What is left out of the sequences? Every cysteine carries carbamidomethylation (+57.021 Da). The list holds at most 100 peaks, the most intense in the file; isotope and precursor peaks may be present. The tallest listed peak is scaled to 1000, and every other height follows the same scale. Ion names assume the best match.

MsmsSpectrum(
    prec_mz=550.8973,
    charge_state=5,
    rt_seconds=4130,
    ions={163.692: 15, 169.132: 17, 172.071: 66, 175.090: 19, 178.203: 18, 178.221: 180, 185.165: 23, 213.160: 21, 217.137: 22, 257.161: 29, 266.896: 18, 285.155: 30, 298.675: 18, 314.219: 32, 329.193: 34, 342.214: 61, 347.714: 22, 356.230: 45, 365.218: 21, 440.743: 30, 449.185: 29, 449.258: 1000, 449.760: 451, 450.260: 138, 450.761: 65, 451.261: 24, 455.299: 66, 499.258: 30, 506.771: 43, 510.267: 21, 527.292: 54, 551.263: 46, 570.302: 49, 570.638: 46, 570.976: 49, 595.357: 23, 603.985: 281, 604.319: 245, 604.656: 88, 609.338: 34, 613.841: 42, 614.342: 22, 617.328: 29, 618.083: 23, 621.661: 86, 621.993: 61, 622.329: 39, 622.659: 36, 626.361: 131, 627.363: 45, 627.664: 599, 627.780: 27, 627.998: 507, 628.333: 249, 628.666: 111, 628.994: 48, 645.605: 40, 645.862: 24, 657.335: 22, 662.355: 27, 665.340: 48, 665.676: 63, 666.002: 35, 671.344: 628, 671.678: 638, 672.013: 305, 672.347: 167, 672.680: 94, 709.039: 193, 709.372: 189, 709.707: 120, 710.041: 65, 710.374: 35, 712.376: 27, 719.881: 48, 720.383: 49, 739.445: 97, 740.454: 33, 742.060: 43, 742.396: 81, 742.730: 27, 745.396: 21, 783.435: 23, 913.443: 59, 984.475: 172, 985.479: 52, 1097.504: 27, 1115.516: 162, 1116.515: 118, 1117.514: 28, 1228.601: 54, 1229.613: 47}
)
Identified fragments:
- y3, 329.193
- y8^2, 449.258
- y9^2, 506.771
- y11^2, 613.841
- y13^2, 719.881
- y15^3, 570.302
- y16^3, 603.985
- y17^3, 627.664
- y19^3, 709.039
- y20^3, 742.060
- b2, 172.071
- b3, 285.155
- b4, 527.292
- b5, 626.361
- b6, 739.445
- b19^3, 712.376
- y7-17, 783.435
- y8-17^2, 440.743
- b4-17, 510.267
- b5-17, 609.338
- a3, 257.161
- internal-VL-28, 185.165
- internal-VL, 213.160
- internal-K[GG]V-28, 314.219
- internal-K[GG]V, 342.214
- internal-IK[GG], 356.230
- internal-IK[GG]V, 455.299
- y8^2+i, 449.760
- y8^2+2i, 450.260
- y8^2+3i, 450.761
- y15^3+i, 570.638
- y15^3+2i, 570.976
- y16^3+i, 604.319
- y16^3+2i, 604.656
- y11^2+i, 614.342
- b5+i, 627.363
- y17^3+i, 627.998
- y17^3+2i, 628.333
- y17^3+3i, 628.666
- y19^3+i, 709.372
- y19^3+2i, 709.707
- y19^3+3i, 710.041
- y13^2+i, 720.383
- b6+i, 740.454
- y20^3+i, 742.396
- y20^3+2i, 742.730
Match: GNIK[GG]VLMATNRPDTLDPALMRPGR
Certainty: 0.99
Other contenders: none
Elemental formula: C116H200N38O35S2 | Monoisotopic mass: 2749.4480 Da | Precursor mass error: +0.8 ppm | Cleavages seen: 14 of 23 | Order taken from the database: G1-N2, N10-R11, P12-D13, T14-L15, P17-L19, M20-R21, P22-R24

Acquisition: The sample was taken from Homo sapiens. The sample: strain: HEK293T; material: cells; extract: K-ε-GG ubiquitin remnant peptide enrichment. Peptides were generated by digestion with trypsin. The peptide ions were fragmented by HCD; the mass spectrometer was Orbitrap Fusion Lumos.